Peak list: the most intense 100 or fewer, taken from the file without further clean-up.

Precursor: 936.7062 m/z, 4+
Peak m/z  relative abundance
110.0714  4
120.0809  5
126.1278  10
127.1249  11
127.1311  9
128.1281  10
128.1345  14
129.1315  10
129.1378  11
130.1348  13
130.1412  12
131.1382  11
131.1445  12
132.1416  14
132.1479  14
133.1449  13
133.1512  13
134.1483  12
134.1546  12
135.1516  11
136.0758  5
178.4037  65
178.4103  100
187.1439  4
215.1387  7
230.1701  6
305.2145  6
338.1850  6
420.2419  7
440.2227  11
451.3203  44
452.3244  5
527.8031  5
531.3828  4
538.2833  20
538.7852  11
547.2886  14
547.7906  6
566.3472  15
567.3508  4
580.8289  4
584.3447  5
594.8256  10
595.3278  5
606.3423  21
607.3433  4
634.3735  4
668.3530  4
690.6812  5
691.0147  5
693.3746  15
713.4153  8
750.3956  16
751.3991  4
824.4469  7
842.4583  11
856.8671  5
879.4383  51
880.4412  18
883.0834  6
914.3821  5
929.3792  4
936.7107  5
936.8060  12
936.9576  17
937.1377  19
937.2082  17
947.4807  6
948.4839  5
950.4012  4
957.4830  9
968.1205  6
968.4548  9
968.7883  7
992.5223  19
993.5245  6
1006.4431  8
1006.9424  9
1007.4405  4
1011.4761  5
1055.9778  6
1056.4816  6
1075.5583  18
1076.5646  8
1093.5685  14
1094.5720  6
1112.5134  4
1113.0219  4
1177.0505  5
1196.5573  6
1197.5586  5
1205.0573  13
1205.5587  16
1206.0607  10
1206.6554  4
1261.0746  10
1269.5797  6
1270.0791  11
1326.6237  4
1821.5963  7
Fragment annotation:
  451.3203 y1
  566.3472 y2
  713.4153 y3
  842.4583 y4
  957.4830 y5
  914.3821 y12++
  1006.4431 y14++
  1055.9778 y15++
  1112.5134 y16++
  1205.0573 y19++
  1269.5797 y20++
  420.2419 b1
  606.3423 b3
  693.3746 b4
  750.3956 b5
  879.4383 b6
  992.5223 b7
  1093.5685 b8
  1206.6554 b9
  824.4469 y4-H2O
  1196.5573 y19-NH3++
  1261.0746 y20-NH3++
  1075.5583 b8-H2O
  936.7107 parent++++
  187.1439 int(LT-CO)
  215.1387 int(LT)
  120.0809 F immonium
  305.2145 tag ion
  126.1278 tag reporter
  127.1249 tag reporter
  127.1311 tag reporter
  128.1281 tag reporter
  128.1345 tag reporter
  129.1315 tag reporter
  129.1378 tag reporter
  130.1348 tag reporter
  130.1412 tag reporter
  131.1382 tag reporter
  131.1445 tag reporter
  132.1416 tag reporter
  132.1479 tag reporter
  133.1449 tag reporter
  133.1512 tag reporter
  134.1483 tag reporter
  134.1546 tag reporter
  135.1516 tag reporter
  452.3244 y1 isotope
  567.3508 y2 isotope
  607.3433 b3 isotope
  751.3991 b5 isotope
  880.4412 b6 isotope
  936.9576 parent++++ isotope
  937.2082 parent++++ 2nd isotope
  993.5245 b7 isotope
  1006.9424 y14++ isotope
  1007.4405 y14++ 2nd isotope
  1056.4816 y15++ isotope
  1076.5646 b8-H2O isotope
  1094.5720 b8 isotope
  1113.0219 y16++ isotope
  1205.5587 y19++ isotope
  1206.0607 y19++ 2nd isotope
  1270.0791 y20++ isotope
Best candidate: [TMTpro]-DSVSGELTLEGGALVLADQGVC[Carbamidomethyl]C[Carbamidomethyl]IDEFDK[TMTpro] + a potassium ion in place of a proton (+37.956 Da) (site open) (90%)
Protein: DNA replication licensing factor MCM7 (MCM7, P33993)

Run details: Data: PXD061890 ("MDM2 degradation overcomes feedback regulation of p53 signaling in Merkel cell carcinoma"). The biological source of the sample is Homo sapiens. Digest: trypsin. Acquisition: HCD on Orbitrap Fusion Lumos.